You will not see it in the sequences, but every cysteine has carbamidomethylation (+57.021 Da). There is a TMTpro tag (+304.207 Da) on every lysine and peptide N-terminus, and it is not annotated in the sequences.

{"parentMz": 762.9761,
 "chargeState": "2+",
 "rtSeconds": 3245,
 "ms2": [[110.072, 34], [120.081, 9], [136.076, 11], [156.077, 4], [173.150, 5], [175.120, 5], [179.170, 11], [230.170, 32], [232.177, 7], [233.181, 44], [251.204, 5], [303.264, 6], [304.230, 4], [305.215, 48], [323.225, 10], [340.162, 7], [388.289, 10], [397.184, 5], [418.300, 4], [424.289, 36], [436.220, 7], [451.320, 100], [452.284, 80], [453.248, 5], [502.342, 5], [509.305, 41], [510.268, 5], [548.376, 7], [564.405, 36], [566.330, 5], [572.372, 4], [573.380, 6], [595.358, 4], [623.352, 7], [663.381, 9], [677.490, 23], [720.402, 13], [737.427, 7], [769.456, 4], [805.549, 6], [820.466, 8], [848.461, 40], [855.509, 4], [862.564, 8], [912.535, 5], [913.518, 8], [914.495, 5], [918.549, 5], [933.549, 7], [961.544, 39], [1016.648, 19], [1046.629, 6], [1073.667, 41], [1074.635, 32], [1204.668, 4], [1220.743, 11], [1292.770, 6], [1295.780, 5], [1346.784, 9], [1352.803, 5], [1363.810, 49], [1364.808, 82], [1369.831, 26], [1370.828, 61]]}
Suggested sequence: FGPGGQLIK
ID confidence: secure
Modified residues: only the fixed ones; Chemical formula: C59[13C]14H119N13[15N]4O17; Calculated mass: 1523.9321 Da; Error: +3.6 ppm; Backbone bonds with an ion: 7 of 8; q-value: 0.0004; Protein: Protein transport protein Sec16A (SEC16A, O15027); Location: 1454-1462
Peak labels:
m/z 451.320: y1
m/z 564.405: y2
m/z 677.490: y3
m/z 805.549: y4
m/z 862.564: y5
m/z 1016.648: y7
m/z 1073.667: y8
m/z 452.284: b1
m/z 509.305: b2
m/z 663.381: b4
m/z 720.402: b5
m/z 848.461: b6
m/z 961.544: b7
m/z 1074.635: b8
m/z 424.289: a1
m/z 820.466: a6
m/z 933.549: a7
m/z 1046.629: a8
m/z 340.162: int(PGGQ)
m/z 453.248: int(PGGQL)
m/z 566.330: int(PGGQLI)
m/z 120.081: immonium F
m/z 305.215: cleaved tag

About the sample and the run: The sample was prepared from Homo sapiens. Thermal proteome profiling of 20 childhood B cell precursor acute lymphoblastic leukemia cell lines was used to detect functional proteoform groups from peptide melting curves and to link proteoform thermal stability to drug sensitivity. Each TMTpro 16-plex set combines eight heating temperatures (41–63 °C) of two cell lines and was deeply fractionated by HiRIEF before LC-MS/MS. Conditions of this sample: material: cells; health: childhood B cell precursor acute lymphoblastic leukemia; extract: soluble protein after heat treatment; fraction: 55. Protein cleavage by trypsin. The instrument in this experiment was Q Exactive HF; ions were fragmented by HCD.